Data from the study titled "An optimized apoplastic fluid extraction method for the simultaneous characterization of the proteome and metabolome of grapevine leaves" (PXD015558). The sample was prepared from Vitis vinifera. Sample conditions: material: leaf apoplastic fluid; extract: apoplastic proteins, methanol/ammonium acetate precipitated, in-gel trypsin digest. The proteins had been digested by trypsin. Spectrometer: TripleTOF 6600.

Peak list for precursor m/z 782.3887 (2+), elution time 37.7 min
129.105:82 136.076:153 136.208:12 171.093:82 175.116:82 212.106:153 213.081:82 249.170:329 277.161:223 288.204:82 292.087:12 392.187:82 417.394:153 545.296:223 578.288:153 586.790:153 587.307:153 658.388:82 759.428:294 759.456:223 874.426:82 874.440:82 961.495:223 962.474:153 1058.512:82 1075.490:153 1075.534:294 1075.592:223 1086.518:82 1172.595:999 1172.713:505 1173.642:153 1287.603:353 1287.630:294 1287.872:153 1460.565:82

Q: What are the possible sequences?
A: IYDPNSDTLQELR
Estimated confidence: high, 99%
Other possibilities: none close

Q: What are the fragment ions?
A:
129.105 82 ?
136.076 153 immonium Y
136.208 12 ?
171.093 82 ?
175.116 82 y1+
212.106 153 internal PN
213.081 82 ?
249.170 329 ?
277.161 223 b2+
288.204 82 y2+
292.087 12 ?
392.187 82 b3+
417.394 153 ?
545.296 223 y4+
578.288 153 y10-NH3++
586.790 153 y10++
587.307 153 ?
658.388 82 y5+
759.428 294 y6+
759.456 223 ?
874.426 82 ?
874.440 82 y7+
961.495 223 y8+
962.474 153 ?
1058.512 82 y9-NH3+
1075.490 153 ?
1075.534 294 y9+
1075.592 223 ?
1086.518 82 ?
1172.595 999 y10+
1172.713 505 ?
1173.642 153 ?
1287.603 353 ?
1287.630 294 y11+
1287.872 153 ?
1460.565 82 ?

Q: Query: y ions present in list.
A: y1, y2, y4, y5, y6, y7, y8, y9, y10 and y11.

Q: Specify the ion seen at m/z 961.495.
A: The peak at m/z 961.495 is the ion y8+, which here means the last 8 residues (SDTLQELR), charge 1+.

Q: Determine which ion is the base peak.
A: m/z 1172.595 is identified as y10+, representing the last 10 residues (PNSDTLQELR), charge 1+.